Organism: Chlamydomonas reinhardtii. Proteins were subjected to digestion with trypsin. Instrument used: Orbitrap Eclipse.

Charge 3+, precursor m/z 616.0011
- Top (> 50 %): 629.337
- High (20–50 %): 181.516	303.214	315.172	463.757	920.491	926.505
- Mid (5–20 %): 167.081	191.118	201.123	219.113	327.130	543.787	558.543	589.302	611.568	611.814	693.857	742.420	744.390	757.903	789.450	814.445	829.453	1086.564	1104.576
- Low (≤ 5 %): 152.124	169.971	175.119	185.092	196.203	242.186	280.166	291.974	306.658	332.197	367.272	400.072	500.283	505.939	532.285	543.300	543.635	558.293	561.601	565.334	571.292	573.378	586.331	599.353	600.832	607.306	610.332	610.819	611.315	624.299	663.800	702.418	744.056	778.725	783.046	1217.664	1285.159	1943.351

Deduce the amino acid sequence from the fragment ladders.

At charge 3+, a precursor m/z of 616.0011 gives a neutral mass of 1844.981 Da.

y ions read from the C-terminal end; the starting point is water plus a proton (19.018):
y1 175.119: +156.101 = R
y2 303.214: +128.095 = K
y4 532.285: +229.071 = maybe D + N; order not shown
y5 629.337: +97.052 = P
y6 742.420: +113.083 = L/I
y7 829.453: +87.033 = S
y8 926.505: +97.052 = P
Final y -> MH+: 919.48 = a gap, not read here

Here is the b series, read from the N-terminus and starting from a proton (1.007):
b2 219.113: +218.106 = maybe A + F; order not shown
b3 332.197: +113.084 = L/I
b5 573.378: +241.181 = maybe K + L/I; order not shown
b6 702.418: +129.040 = E
b7 789.450: +87.032 = S
b8 920.491: +131.041 = M
b10 1104.576: +184.085 = maybe P + S; order not shown
b11 1217.664: +113.088 = L/I

Result: [218.106]L[241.181]ESMPSLP[229.071]KR, incomplete where a mass is shown. L is written for L/I.

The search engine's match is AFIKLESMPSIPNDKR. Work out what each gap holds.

AF weighs 218.106, for the gap of 218.106.
KL weighs 241.179, for the gap of 241.181.
ND weighs 229.070, for the gap of 229.071.
Peptide mass: 1844.982 Da (calculated).

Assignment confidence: 0.99
Matched peaks:
| m/z | ion |
|---|---|
| 167.081 | internal PS-18 |
| 175.119 | y1 |
| 185.092 | internal PS |
| 191.118 | a2 |
| 201.123 | internal SI |
| 219.113 | b2 |
| 242.186 | internal IK |
| 303.214 | y2 |
| 306.658 | y5-17^2 |
| 315.172 | y5^2 |
| 327.130 | internal PND |
| 332.197 | b3 |
| 463.757 | y8^2 |
| 532.285 | y4 |
| 543.300 | y14^3 |
| 543.635 | y14^3 isotope |
| 543.787 | b10-18^2 |
| 573.378 | b5 |
| 624.299 | internal PSIPND |
| 629.337 | y5 |
| 693.857 | y12^2 |
| 702.418 | b6 |
| 742.420 | y6 |
| 757.903 | y13^2 |
| 789.450 | b7 |
| 814.445 | y14^2 |
| 829.453 | y7 |
| 920.491 | b8 |
| 926.505 | y8 |
| 1086.564 | b10-18 |
| 1104.576 | b10 |
| 1217.664 | b11 |